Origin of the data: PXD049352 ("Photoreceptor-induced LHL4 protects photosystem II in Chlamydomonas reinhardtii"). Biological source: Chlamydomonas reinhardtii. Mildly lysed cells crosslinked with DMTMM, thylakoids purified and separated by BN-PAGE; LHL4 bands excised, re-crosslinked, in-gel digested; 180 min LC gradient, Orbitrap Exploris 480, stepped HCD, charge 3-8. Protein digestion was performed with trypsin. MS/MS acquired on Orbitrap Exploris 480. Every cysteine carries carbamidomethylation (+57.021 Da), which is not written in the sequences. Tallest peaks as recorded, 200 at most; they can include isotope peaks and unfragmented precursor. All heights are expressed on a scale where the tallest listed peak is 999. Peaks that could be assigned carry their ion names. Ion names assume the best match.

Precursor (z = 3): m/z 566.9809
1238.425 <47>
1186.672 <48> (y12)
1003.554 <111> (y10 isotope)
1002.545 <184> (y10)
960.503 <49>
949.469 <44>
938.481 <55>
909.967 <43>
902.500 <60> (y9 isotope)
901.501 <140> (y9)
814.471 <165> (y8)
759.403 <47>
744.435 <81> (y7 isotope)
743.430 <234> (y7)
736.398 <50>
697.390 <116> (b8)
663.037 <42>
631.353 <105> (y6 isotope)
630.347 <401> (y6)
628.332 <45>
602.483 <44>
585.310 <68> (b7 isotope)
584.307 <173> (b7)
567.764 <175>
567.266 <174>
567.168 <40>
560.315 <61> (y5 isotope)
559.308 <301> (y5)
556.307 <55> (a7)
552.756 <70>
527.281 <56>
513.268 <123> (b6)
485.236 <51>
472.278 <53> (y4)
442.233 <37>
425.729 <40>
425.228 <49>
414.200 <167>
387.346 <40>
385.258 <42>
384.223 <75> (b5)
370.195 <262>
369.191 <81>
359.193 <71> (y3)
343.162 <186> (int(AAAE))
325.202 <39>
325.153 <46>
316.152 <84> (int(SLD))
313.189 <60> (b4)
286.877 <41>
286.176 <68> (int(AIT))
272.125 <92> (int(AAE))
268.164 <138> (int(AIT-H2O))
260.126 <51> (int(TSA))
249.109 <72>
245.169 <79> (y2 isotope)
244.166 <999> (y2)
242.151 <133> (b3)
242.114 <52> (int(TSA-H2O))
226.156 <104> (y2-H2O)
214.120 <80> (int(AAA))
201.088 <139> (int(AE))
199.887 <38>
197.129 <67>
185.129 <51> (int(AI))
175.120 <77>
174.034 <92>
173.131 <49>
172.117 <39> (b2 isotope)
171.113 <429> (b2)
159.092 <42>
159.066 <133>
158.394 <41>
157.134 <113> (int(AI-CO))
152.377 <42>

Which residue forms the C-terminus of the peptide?
Residue: lysine (K).

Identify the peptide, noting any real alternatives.
AVAAAEAITSALASLDPK (prob. 99%)

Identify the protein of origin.
Signal peptide peptidase (CHLRE_14g617300v5, A0A2K3CXQ3), residues 383 to 400.

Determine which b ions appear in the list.
b2, b3, b4, b5, b6, b7 and b8.

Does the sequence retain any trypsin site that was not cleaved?
No.

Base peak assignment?
m/z 244.166 is assigned as y2, that is, the last 2 residues (PK), charge 1+.